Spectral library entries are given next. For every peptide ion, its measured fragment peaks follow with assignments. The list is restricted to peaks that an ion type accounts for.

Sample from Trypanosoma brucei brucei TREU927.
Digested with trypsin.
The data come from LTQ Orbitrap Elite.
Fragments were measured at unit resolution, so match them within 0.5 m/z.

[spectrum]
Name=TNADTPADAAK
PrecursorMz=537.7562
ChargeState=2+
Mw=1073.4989
1) 198.16 ... 3 b2-H2O
2) 216.00 ... 37 b2
3) 218.17 ... 3 y2
4) 287.06 ... 15 b3
5) 289.15 ... 3 y3
6) 385.19 ... 13 b4-NH3
7) 402.20 ... 9 b4
8) 404.19 ... 4 y4
9) 485.18 ... 6 b5-H2O
10) 486.17 ... 17 b5-NH3
11) 503.24 ... 16 b5
12) 504.24 ... 7 b5 M+1
13) 528.83 ... 100 parent-H2O^2
14) 572.30 ... 49 y6
15) 573.28 ... 13 y6 M+1
16) 673.34 ... 23 y7
17) 674.41 ... 7 y7 M+1
18) 788.41 ... 33 y8
19) 789.55 ... 10 y8 M+1
20) 841.47 ... 8 y9-H2O
21) 859.43 ... 52 y9
22) 860.42 ... 21 y9 M+1
Confidence: confident, 99%

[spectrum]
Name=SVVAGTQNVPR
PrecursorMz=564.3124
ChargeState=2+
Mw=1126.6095
1) 175.12 ... 8 y1
2) 187.12 ... 12 b2
3) 272.15 ... 85 y2
4) 286.22 ... 15 b3
5) 329.26 ... 5 a4
6) 354.22 ... 4 y3-NH3
7) 357.30 ... 12 b4
8) 371.25 ... 10 y3
9) 396.19 ... 3 b5-H2O
10) 414.15 ... 4 b5
11) 471.39 ... 71 y9^2
12) 485.34 ... 8 y4
13) 515.34 ... 4 b6
14) 555.35 ... 100 parent-H2O^2
15) 643.41 ... 5 b7
16) 714.53 ... 6 y6
17) 753.48 ... 10 y7-H2O
18) 757.50 ... 4 b8
19) 771.42 ... 34 y7
20) 772.42 ... 6 y7 M+1
21) 824.55 ... 7 y8-H2O
22) 838.53 ... 13 b9-H2O
23) 842.55 ... 29 y8
24) 843.54 ... 7 y8 M+1
25) 856.53 ... 49 b9
26) 857.61 ... 10 b9 M+1
27) 941.57 ... 9 y9
28) 942.67 ... 6 y9 M+1
Confidence: confident, 99%

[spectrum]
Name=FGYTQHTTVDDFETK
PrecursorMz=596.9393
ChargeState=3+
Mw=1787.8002
1) 205.08 ... 15 b2
2) 248.27 ... 8 y2
3) 368.20 ... 5 b3
4) 529.28 ... 10 y13^3
5) 633.55 ... 7 b11^2
6) 639.41 ... 7 y5
7) 711.62 ... 53 y12^2
8) 754.47 ... 19 y6
9) 755.43 ... 6 y6 M+1
10) 762.50 ... 23 b13-H2O^2
11) 771.35 ... 5 b13^2
12) 793.19 ... 97 y13^2
13) 821.76 ... 100 b14^2 or y14^2
14) 853.47 ... 8 y7
15) 954.53 ... 5 y8
Confidence: confident, 99%

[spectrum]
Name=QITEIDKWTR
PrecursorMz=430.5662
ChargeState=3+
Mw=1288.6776
1) 276.29 ... 6 y2
2) 295.85 ... 9 y4^2
3) 353.30 ... 9 y5^2
4) 409.92 ... 25 y6^2
5) 424.54 ... 100 parent-H2O^3
6) 462.29 ... 11 y3
7) 463.34 ... 3 y3 M+1
8) 474.28 ... 11 y7^2
9) 524.99 ... 29 y8^2
Confidence: confident, 99%

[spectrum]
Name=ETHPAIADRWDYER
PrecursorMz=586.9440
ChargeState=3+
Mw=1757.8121
1) 350.18 ... 12 b3-H2O
2) 368.26 ... 3 b3
3) 467.35 ... 4 y3
4) 468.36 ... 1 y3 M+1
5) 510.39 ... 19 y12^3
6) 556.04 ... 5 y8^2
7) 612.53 ... 4 y9^2
8) 648.07 ... 6 y10^2
9) 696.57 ... 100 y11^2
10) 720.40 ... 34 b7
11) 765.16 ... 3 y12^2
Confidence: confident, 99%